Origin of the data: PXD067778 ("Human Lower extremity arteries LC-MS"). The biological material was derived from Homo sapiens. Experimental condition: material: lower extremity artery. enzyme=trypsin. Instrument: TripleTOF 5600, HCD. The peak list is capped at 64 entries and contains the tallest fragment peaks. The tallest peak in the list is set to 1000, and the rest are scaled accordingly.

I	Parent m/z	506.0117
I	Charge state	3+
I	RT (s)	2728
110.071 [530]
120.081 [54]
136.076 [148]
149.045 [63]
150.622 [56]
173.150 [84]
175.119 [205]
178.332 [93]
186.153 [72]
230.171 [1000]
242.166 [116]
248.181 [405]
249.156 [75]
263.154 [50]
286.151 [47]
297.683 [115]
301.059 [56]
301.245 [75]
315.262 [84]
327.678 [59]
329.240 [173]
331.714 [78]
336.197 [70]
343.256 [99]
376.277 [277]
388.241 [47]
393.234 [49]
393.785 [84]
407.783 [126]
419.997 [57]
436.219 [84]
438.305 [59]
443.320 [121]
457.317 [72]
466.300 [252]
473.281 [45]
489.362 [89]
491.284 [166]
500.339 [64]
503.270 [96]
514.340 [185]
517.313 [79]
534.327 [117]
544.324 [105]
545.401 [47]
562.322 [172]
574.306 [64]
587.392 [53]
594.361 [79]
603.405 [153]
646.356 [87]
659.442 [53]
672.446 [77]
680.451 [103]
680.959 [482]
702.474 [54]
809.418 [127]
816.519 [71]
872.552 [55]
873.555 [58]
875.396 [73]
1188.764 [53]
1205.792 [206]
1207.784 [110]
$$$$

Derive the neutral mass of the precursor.
The neutral mass is 1515.013 Da, from (m/z − 1.00728) × 3.

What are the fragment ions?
[(376.277, "y1"), (489.362, "y2"), (603.405, "y3"), (702.474, "y4"), (816.519, "y5"), (587.392, "y6²⁺"), (343.256, "b1"), (407.783, "b3²⁺"), (457.317, "b4²⁺"), (514.340, "b5²⁺"), (315.262, "a1"), (500.339, "precursor-NH3³⁺"), (230.171, "tag ion")]

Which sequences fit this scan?
[+229.1629]-LK[+229.1629]NVNIK[+229.1629]
P(correct): 0.99

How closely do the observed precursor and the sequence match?
Referenced to the computed m/z of 506.0112, the error is +1.0 ppm.